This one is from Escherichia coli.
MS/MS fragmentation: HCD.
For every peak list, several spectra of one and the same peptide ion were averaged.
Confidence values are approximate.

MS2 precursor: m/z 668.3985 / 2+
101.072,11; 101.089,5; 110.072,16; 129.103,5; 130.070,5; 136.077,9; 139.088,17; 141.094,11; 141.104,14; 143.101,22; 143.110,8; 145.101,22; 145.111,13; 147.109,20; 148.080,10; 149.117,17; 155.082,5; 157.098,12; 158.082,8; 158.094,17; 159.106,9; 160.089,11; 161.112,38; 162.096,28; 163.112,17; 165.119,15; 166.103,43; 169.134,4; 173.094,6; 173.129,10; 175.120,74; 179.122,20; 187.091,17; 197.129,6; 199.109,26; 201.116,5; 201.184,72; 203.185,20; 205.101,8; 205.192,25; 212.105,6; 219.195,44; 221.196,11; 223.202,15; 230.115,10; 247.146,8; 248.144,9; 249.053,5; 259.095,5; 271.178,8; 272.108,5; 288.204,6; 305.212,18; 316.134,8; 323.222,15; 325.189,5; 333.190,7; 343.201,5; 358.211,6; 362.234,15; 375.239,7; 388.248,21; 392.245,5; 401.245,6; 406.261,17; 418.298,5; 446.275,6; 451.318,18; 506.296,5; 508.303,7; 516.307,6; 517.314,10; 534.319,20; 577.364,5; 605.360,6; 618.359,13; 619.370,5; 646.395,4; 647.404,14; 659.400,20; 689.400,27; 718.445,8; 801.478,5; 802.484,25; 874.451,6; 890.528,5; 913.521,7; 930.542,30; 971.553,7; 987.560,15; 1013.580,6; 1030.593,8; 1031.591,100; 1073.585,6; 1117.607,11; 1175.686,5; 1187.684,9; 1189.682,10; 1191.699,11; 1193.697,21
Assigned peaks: y1 +R 175.12 | y2 +L 288.20 | y3 +S 375.24 | y4 +A 446.28 | y5 +A 517.31 | y6 +T 618.36 | y7 +A 689.40 | y8 +L 802.48 | y9 +Q 930.54 | b1 +[iTRAQ8plex]-T 406.26 | b2 +Q 534.32 | b3 +L 647.40 | b4 +A 718.45 | b6 +TA 890.53 | y1-NH3 158.09 | y2-NH3 271.18 | y3-NH3 358.21 | y9-NH3 913.52 | b2-H2O 516.31 | b5-H2O 801.48 | b8-H2O 1030.59 | precursor-H2O^2 659.40 | int. AAS-H2O 212.11 | int. AAS 230.12 | int. AASL 343.20 | immonium Q 101.07 | whole tag 305.21 | y6 iso1 619.37
Top candidate: [iTRAQ8plex]-TQLATAASLR
Est. probability: 99%
Matched intensity: 28%
Taxon: Escherichia coli